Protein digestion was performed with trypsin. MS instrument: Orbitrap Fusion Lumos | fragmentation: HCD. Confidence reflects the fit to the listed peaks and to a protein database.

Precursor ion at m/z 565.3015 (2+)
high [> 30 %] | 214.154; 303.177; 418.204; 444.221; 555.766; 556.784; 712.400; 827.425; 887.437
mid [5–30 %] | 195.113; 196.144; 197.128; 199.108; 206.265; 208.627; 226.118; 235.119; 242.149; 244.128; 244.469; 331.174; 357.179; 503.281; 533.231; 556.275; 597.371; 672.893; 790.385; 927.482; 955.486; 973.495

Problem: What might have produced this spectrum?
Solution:
- RVLLDDDGAR (almost certain)

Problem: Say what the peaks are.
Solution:
ion	m/z
y3	303.177
y4	418.204
y5	533.231
precursor-NH3 2+	556.784
b5	597.371
b6	712.400
b7	827.425
b9	955.486
y9	973.495

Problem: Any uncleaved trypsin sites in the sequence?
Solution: The chain stayed uncut after R1, which makes 1.

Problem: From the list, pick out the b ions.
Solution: b5, b6, b7 and b9.

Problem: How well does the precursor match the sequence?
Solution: Error -0.3 ppm vs. calculated m/z 565.3016.

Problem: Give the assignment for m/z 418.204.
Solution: The identity of the m/z 418.204 peak is y4: the last 4 residues (DGAR), charge 1+.